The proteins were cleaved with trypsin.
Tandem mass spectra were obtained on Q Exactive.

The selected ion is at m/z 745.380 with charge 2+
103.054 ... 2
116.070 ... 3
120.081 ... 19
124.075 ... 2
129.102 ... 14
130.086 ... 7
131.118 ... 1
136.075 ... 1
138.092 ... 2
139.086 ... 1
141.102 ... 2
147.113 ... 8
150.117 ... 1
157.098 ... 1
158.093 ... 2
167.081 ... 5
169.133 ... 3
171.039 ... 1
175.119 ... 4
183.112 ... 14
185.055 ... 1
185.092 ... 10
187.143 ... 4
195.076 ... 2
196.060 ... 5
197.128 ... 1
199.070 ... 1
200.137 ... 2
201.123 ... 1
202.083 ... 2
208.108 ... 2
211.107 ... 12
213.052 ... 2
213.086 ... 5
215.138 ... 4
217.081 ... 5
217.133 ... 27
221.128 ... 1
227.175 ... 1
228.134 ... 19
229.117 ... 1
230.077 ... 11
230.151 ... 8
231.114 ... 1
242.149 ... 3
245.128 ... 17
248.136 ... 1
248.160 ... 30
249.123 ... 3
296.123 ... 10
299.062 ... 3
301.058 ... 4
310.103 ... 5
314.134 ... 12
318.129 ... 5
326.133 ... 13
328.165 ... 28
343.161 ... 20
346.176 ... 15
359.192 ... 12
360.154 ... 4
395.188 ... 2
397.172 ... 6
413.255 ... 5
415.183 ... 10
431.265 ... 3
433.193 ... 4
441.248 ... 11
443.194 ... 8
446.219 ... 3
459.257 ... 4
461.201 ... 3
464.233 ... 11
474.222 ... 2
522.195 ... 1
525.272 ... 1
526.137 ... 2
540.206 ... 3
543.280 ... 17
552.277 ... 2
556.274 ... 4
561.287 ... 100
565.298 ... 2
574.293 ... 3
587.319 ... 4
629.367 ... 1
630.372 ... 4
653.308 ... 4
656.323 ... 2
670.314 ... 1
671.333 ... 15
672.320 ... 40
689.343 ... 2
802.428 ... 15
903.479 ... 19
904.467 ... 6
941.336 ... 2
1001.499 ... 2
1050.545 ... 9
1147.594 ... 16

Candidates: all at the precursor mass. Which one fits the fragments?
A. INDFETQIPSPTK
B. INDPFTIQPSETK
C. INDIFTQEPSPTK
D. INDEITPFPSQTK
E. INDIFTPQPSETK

Choose B, INDPFTIQPSETK. b and y ions that find a matching peak: 6 for A, 11 for B, 6 for C, 6 for D and 9 for E.

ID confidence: confident
What each peak is: 120.08 immonium F, 129.10 y1-H2O, 130.09 y1-NH3, 147.11 y1, 157.10 int PS-CO, 167.08 int PS-H2O, 185.09 int PS, 187.14 int TI-CO, 197.13 int TI-H2O, 199.07 int SE-H2O, 200.14 a2, 202.08 int ND-CO, 211.11 b2-NH3, 213.09 int DP, 215.14 int TI, 217.08 int SE, 217.13 int PF-CO, 221.13 int FT-CO, 228.13 b2, 230.08 int ND, 230.15 y2-H2O, 231.11 int FT-H2O, 242.15 int IQ, 245.13 int PF, 248.16 y2, 249.12 int FT, 296.12 int PSE-H2O, 314.13 int PSE, 318.13 int SET, 326.13 b3-NH3, 328.17 int PFT-H2O, 343.16 b3, 346.18 int PFT, 359.19 y3-H2O, 360.15 int DPF, 415.18 int PSET, 446.22 y4-H2O, 459.26 int PFTI, 461.20 int DPFT, 464.23 y4, 543.28 y5-H2O, 561.29 y5, 565.30 y10-H2O^2, 587.32 int PFTIQ, 670.31 b6-H2O, 671.33 y6-H2O, 672.32 y6-NH3, 689.34 y6, 802.43 y7, 903.48 y8, 1050.55 y9, 1147.59 y10